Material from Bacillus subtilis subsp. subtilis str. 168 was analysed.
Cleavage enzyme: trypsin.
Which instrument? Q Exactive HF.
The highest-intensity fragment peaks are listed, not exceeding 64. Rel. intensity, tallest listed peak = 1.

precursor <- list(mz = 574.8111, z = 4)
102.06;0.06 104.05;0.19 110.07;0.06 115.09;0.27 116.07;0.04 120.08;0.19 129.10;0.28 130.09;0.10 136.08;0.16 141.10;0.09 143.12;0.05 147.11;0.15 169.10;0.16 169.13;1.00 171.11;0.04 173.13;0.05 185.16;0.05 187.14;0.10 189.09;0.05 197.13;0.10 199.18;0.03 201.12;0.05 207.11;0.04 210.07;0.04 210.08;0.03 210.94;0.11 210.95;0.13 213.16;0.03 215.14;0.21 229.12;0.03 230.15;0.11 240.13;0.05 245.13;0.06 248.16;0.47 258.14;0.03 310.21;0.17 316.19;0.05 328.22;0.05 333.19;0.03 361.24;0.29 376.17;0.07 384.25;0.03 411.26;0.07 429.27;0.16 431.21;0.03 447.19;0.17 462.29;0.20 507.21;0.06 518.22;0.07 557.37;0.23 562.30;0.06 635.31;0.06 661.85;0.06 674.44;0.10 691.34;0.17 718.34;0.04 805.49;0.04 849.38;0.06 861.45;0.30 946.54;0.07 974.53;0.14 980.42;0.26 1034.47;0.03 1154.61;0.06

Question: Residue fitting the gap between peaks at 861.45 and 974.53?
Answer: Observed 113.08, residue mass 113.08, matched to leucine or isoleucine (L/I).

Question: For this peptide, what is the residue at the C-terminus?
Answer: Lysine, written K.

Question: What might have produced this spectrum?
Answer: RYIEELGLPAYDAMVLTLTK (confidence 99%)

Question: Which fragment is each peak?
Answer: 248.16 y(2) | 861.45 b(7) | 361.24 y(3) | 129.10 y(1)-H2O | 557.37 y(5)-H2O | 462.29 y(4) | 104.05 immonium M | 447.19 internal PAYD | 691.34 b(5) | 310.21 internal LTL-H2O | 429.27 internal LTLT | 136.08 immonium Y | 147.11 y(1) | 974.53 b(8) | 230.15 y(2)-H2O | 674.44 y(6) | 130.09 y(1)-NH3 | 518.22 internal PAYDA | 946.54 a(8) | 1154.61 y(10) | 102.06 immonium E | 661.85 y(12)++ | 562.30 b(4) | 316.19 internal TLT | 328.22 internal LTL | 805.49 y(7) | 116.07 y(2)-NH3++

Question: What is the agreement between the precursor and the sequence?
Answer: The theoretical value, m/z 574.8119, yields a relative error of -1.4 ppm.